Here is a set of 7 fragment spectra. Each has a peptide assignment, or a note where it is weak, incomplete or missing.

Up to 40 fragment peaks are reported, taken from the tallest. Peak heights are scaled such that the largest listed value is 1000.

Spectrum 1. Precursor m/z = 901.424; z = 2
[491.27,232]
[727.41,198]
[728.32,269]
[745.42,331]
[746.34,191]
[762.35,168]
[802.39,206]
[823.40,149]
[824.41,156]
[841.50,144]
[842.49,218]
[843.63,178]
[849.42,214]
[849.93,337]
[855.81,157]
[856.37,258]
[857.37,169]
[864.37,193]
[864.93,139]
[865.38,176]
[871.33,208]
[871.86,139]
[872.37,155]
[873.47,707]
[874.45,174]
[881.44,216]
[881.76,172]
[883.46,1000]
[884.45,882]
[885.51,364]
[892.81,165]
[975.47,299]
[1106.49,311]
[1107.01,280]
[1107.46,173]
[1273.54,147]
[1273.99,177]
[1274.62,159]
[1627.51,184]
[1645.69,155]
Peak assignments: y7 (856.37) | b10^2+ (728.32) | b12 (1627.51) | y7 M+1 (857.37)
Likeliest peptide: (+229.16)-GHQFSC(+57.02)VC(+57.02)LHGDR
Probability: 0.70
Other possibilities: something else - 0.30

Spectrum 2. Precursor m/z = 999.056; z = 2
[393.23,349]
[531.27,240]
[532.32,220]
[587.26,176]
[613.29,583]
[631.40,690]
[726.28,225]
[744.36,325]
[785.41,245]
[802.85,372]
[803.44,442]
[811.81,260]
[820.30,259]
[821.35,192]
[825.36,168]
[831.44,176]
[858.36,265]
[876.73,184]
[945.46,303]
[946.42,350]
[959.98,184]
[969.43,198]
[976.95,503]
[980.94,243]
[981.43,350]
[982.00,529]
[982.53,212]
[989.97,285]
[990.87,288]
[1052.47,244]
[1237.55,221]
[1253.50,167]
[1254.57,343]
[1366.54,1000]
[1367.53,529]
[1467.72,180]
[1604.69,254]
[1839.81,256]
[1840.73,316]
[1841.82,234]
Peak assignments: y2 (532.32) | y3 (631.40) | y5 (831.44) | y6 (945.46) | y9 (1253.50) | y11 (1467.72) | y12^2+ (803.44) | b1 (393.23) | b4 (744.36) | b5 (858.36) | b7 (1052.47) | b9 (1237.55) | b10 (1366.54) | b12^2+ (811.81) | b4-H2O (726.28) | b3-H2O or y3-H2O (613.29) | b12-NH3 or y12 (1604.69) | prec-H2O^2+ (989.97) | b10 M+1 (1367.53)
Likeliest peptide: (+229.16)-YHTINGHNAEVRK(+229.16)
Probability: 0.99

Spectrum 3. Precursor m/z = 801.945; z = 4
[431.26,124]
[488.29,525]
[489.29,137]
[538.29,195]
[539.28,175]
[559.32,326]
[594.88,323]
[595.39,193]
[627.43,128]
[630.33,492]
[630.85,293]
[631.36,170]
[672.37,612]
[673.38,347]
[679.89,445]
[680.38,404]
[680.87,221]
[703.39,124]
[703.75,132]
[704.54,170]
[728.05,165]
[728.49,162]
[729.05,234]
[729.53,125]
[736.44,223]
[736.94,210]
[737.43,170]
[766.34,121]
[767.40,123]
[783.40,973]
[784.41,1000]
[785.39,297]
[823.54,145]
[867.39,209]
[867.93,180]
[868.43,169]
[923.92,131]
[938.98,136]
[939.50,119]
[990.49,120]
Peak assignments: y4 (431.26) | y5 (488.29) | y6 (559.32) | y7 (672.37) | y16^2+ (867.39) | y17^2+ (923.92) | b5 (627.43) | b7 (823.54) | b16^2+ (938.98) | b4-H2O (538.29) | y5 M+1 (489.29) | y7 M+1 (673.38)
Likeliest peptide: (+229.16)-IGVGAPVYMAAVLEYLTAEILELAGNAAR
Probability: 0.90

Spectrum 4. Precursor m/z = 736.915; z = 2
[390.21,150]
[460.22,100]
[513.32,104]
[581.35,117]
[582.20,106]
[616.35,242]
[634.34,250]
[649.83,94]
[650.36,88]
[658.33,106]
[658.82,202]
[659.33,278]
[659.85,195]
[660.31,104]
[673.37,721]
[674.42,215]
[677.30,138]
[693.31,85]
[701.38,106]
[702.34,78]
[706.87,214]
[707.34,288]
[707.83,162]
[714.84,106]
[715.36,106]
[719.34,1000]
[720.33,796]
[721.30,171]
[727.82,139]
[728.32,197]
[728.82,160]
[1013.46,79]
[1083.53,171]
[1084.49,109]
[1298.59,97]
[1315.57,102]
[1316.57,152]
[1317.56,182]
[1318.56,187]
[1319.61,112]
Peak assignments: y3 (390.21) | y6 (1013.46) | b2 (460.22) | b5 (1083.53) | b7 (1298.59) | prec-H2O^2+ (727.82) | b5 M+1 (1084.49)
Likeliest peptide: (+229.16)-TEK(+229.16)HESQR
Probability: 0.85
Other possibilities: something else - 0.15

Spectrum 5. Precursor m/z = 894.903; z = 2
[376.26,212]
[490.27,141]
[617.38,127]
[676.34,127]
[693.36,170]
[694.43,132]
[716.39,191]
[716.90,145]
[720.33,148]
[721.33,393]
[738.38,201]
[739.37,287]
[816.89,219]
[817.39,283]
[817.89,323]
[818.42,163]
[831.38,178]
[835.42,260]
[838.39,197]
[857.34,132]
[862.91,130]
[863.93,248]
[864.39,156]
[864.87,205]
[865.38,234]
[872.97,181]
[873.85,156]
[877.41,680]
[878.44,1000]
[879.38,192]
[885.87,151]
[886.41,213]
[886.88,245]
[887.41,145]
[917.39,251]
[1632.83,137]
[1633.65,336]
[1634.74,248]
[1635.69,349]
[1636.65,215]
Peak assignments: b5 (720.33) | b6 (857.34) | y6-H2O^2+ (376.26) | prec-H2O^2+ (885.87)
Likeliest peptide: (+229.16)-MMNGGHYTYSENR
Probability: 0.60
Other possibilities: something else - 0.40

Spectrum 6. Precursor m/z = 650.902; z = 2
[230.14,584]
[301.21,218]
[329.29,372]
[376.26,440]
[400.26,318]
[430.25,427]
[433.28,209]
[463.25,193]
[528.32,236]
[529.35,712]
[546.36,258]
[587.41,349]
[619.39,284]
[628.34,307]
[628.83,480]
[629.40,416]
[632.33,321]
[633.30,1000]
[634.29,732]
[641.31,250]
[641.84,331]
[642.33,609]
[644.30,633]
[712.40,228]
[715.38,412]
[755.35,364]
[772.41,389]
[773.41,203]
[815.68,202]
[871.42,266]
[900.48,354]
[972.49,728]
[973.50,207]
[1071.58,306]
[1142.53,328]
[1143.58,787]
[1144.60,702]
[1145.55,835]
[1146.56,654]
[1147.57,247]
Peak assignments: y1 (376.26) | y2 (433.28) | y4 (644.30) | y5 (772.41) | y6 (871.42) | y7 (972.49) | b1 (329.29) | b2 (430.25) | b3 (529.35) | a1 (301.21) | prec-H2O^2+ (641.84) | y5 M+1 (773.41) | y7 M+1 (973.50)
Likeliest peptide: (+229.16)-VTVQPNGK(+229.16)
Probability: 0.95

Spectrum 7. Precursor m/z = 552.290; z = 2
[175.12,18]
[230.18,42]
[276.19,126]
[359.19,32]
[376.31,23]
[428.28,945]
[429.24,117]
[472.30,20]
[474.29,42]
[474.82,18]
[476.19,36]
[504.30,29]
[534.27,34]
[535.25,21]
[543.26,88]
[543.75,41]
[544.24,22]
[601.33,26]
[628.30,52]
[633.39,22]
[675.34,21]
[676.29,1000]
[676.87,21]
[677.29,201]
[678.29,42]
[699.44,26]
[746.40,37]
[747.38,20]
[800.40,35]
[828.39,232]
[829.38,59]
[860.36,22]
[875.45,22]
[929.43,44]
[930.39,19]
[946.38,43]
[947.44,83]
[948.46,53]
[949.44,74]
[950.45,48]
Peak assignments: y1 (175.12) | y4 (428.28) | b4 (676.29) | b7 (929.43) | y5 or b3-H2O (543.26) | y4 M+1 (429.24) | b7 M+1 (930.39)
Likeliest peptide: (+229.16)-AMEDPGVR
Probability: 0.35
Other possibilities: something else - 0.65

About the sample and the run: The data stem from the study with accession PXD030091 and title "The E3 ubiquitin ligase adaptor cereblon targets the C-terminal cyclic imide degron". Organisms in this study: Homo sapiens and Bos taurus. Sample details: strain: HEK293T; material: cells. The digesting enzyme was trypsin. Spectra from Orbitrap Fusion Lumos, fragmentation method CID. Fragment m/z values are accurate only to about 0.5.